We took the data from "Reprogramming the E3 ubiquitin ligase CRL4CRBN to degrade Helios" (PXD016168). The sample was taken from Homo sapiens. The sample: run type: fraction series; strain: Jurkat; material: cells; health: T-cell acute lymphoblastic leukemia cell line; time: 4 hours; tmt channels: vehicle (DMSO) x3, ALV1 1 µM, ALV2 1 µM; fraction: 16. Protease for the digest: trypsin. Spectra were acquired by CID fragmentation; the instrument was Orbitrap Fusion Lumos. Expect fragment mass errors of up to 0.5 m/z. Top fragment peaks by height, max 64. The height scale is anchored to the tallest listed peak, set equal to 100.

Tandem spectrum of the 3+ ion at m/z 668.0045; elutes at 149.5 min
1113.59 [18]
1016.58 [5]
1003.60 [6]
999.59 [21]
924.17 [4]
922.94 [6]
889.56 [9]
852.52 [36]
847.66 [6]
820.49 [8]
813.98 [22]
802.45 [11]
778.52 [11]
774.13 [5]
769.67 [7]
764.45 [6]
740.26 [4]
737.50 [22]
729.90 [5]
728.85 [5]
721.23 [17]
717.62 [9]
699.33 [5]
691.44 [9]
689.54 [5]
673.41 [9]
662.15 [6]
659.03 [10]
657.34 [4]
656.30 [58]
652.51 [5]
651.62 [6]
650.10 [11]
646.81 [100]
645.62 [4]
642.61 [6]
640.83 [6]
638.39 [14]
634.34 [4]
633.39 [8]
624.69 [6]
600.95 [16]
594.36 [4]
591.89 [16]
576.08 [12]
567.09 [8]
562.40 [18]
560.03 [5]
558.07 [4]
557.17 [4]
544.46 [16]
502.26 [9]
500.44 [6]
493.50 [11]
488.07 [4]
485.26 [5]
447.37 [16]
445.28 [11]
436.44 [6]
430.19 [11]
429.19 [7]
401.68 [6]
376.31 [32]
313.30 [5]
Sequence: [TMT6plex]-GFGFVDFNS[Dehydrated]EEDAK[TMT6plex] (prob. 0.65); else [TMT6plex]-GFGFVDFNSE[Dehydrated]EDAK[TMT6plex] (prob. 0.20); else something else (prob. 0.15)
Measured neutral mass: 2000.992 Da
Labelled peaks, assuming the first: {"y1": 376.31, "y6 2+": 445.28, "y2": 447.37, "y7-H2O 2+": 493.50, "b7 2+": 500.44, "y7 2+": 502.26, "y3-H2O": 544.46, "y3": 562.40, "y8 2+": 576.08, "b9 2+": 591.89, "y9 2+": 633.39, "b4": 638.39, "b10 2+": 656.30, "y4-H2O": 673.41, "y4": 691.44, "b11 2+": 721.23, "b5": 737.50, "b12 2+": 778.52, "y5-H2O": 802.45, "b13 2+": 813.98, "y5": 820.49, "b6": 852.52, "y6": 889.56, "b7": 999.59, "y7": 1003.60, "b8": 1113.59}